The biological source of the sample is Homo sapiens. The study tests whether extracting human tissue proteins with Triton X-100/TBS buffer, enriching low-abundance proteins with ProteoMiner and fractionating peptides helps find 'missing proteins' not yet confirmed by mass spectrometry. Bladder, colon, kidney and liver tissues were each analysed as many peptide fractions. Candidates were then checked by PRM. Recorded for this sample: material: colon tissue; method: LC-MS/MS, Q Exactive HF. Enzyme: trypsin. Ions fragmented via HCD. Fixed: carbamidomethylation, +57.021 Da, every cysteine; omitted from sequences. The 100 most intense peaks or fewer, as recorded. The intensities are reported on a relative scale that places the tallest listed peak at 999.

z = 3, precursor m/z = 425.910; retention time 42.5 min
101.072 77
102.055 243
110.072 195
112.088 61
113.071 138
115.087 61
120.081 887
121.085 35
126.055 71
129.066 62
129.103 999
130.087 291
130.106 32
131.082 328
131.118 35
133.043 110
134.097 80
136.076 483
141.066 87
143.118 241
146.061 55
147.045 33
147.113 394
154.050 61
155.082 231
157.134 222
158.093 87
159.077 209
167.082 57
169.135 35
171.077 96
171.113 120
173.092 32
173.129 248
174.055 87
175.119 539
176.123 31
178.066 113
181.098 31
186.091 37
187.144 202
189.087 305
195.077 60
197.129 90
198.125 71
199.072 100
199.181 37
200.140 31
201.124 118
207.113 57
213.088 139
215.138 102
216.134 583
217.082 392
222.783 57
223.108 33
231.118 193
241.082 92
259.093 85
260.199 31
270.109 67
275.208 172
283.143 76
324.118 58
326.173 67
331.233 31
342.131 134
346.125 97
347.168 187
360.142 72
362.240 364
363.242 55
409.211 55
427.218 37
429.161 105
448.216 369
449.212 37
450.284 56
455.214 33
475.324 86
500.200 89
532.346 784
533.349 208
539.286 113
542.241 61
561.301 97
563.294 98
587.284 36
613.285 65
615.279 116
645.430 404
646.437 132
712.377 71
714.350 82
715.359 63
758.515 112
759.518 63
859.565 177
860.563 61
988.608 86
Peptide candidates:
  ASEETLLGISKK (99%)
Bonds covered: 10 of 11
Residues the ladder does not order: A1-S2
Peak annotations: 129.103 y1-H2O, 532.346 y5, 645.430 y6, 147.113 y1, 362.240 y3, 131.082 a2, 130.087 y1-NH3, 102.055 imm. E, 159.077 b2, 533.349 y5 isotope, 859.565 y8, 275.208 y2, 342.131 internal-EET-H2O, 646.437 y6 isotope, 758.515 y7, 346.125 internal-SEE, 500.200 b5-H2O, 141.066 b2-H2O, 475.324 y4, 988.608 y9, 360.142 internal-EET, 270.109 b3-H2O, 613.285 b6-H2O, 759.518 y7 isotope, 860.563 y8 isotope, 363.242 y3 isotope, 130.106 y1-H2O isotope